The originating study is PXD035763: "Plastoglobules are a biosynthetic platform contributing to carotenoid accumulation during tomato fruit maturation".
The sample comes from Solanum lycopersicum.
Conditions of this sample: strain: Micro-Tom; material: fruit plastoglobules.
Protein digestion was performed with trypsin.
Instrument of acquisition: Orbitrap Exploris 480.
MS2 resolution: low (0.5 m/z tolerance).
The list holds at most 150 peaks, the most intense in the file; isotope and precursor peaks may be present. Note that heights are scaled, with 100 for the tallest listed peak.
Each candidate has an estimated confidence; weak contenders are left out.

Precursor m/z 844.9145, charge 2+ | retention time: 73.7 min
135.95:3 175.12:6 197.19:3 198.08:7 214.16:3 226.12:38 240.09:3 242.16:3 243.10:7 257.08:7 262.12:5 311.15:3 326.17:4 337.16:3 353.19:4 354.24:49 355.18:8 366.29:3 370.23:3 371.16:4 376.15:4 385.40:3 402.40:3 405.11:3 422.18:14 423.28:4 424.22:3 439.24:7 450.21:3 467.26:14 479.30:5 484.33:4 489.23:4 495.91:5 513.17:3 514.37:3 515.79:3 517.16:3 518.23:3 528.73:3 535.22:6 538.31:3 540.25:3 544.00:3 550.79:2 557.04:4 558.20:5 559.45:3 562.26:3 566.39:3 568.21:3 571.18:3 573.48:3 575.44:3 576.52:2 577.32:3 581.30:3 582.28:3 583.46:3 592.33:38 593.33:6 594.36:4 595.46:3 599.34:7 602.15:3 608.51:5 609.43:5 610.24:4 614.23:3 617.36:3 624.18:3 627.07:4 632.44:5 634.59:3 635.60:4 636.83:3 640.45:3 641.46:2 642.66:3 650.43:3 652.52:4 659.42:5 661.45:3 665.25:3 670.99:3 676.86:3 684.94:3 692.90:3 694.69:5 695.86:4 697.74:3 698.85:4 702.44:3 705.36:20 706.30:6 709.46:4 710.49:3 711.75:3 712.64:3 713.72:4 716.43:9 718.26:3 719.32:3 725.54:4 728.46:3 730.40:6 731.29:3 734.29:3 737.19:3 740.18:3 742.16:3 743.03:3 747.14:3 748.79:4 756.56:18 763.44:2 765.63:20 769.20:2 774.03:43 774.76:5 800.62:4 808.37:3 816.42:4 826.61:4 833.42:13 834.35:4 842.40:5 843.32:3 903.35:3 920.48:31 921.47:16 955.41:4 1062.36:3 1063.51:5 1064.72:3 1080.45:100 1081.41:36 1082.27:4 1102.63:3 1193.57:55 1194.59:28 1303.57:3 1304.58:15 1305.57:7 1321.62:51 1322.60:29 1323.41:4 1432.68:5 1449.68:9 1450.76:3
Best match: AAPQQIC(+57.02)SQIGLC(+57.02)SR (confidence 99%)
Mods: carbamidomethylation on C7 and carbamidomethylation on C13 | Elemental formula: C68H117N23O23S2 | Precursor mass error: +0.6 ppm | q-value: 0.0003 | From protein: Aspartic proteinase (LOC101258673, A0A3Q7HDP5) | Protein positions: 339-353 | Organism: Solanum lycopersicum | Neutral mass: 1687.814 Da | Order not shown by the fragments: I10-G11
Peaks accounted for: 175.12 y1, 240.09 b3, 262.12 y2, 405.11 y3-NH3, 422.18 y3, 423.28 y3 isotope, 479.30 b5-NH3, 518.23 y4-NH3, 535.22 y4, 581.30 a6, 592.33 y5 or b6-NH3, 705.36 y6, 706.30 y6 isotope, 716.43 y12-H2O++, 774.03 y13++, 816.42 y7-NH3, 833.42 y7, 834.35 y7 isotope, 920.48 y8, 921.47 y8 isotope, 1080.45 y9, 1081.41 y9 isotope, 1193.57 y10, 1194.59 y10 isotope, 1303.57 y11-H2O, 1304.58 y11-NH3, 1305.57 y11-NH3 isotope, 1321.62 y11, 1322.60 y11 isotope, 1432.68 y12-NH3, 1449.68 y12, 1450.76 y12 isotope